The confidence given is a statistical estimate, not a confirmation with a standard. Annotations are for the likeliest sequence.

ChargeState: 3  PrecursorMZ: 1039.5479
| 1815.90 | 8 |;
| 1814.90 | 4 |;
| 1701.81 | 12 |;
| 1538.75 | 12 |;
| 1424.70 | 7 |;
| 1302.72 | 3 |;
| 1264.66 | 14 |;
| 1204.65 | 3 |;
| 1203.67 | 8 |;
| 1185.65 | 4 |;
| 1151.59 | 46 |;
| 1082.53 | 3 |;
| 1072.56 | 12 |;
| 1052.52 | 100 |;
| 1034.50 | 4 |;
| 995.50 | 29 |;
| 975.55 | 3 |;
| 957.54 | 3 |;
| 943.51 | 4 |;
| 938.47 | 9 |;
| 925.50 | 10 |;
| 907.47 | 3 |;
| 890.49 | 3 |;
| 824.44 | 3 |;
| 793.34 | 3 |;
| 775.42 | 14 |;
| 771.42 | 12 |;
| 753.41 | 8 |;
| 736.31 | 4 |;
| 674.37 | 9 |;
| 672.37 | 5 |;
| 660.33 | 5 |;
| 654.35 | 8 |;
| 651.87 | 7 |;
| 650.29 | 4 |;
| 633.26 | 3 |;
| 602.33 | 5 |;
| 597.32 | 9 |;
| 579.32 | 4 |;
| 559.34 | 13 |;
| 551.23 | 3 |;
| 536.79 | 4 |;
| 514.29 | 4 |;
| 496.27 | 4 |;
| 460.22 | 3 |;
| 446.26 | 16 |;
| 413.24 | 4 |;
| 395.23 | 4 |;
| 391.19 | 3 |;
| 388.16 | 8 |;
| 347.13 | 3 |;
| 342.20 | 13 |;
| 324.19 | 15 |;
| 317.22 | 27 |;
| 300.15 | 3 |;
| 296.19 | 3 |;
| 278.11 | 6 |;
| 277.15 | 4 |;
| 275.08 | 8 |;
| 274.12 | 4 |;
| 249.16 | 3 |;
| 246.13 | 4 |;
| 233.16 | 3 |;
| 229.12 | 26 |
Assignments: 317.22 y_3, 446.26 y_4, 559.34 y_5, 674.37 y_6, 775.42 y_7, 938.47 y_8, 995.50 y_9, 1052.52 y_10, 1151.59 y_11, 1264.66 y_12, 1424.70 y_13, 1538.75 y_14, 1701.81 y_15, 1814.90 y_16, 229.12 b_2, 342.20 b_3, 413.24 b_4, 514.29 b_5, 672.37 b_7, 771.42 b_8, 943.51 b_10, 1203.67 b_12, 1302.72 b_13, 1034.50 y_10-H2O, 324.19 b_3-H2O, 395.23 b_4-H2O, 496.27 b_5-H2O, 597.32 b_6-H2O, 654.35 b_7-H2O, 753.41 b_8-H2O, 824.44 b_9-H2O, 925.50 b_10-H2O, 1072.56 b_11-H2O, 1185.65 b_12-H2O, 246.13 internal C[Carbamidomethyl]L-CO, 249.16 internal LY-CO, 274.12 internal C[Carbamidomethyl]L, 275.08 internal NC[Carbamidomethyl], 277.15 internal LY, 278.11 internal YN, 300.15 internal LEG, 388.16 internal NC[Carbamidomethyl]L, 391.19 internal LYN, 551.23 internal LYNC[Carbamidomethyl]
Candidate peptides:
1. EVLATTGVATFIVLYNC[Carbamidomethyl]LVGGYTDLEGIK	99%
Mods: carbamidomethylation on C17
Mass error: +2.2 ppm
Matched intensity: 87%
Bond coverage: 22 of 28
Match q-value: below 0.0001
Protein: Uncharacterized protein (PTTT1_LOCUS10277, A0A8J9TGH0)
Residues: 100-128
Protein's organism: Phaeodactylum tricornutum

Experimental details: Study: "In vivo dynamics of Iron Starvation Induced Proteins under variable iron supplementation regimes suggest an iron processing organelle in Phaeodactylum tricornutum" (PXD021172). The sample was sourced from Phaeodactylum tricornutum. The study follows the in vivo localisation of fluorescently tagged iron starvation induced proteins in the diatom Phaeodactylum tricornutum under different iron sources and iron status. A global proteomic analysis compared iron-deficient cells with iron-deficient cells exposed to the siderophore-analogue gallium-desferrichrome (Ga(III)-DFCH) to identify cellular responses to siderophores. Conditions of this sample: material: cells. The digestion used trypsin. The mass spectrometer used for acquisition was Q Exactive Plus.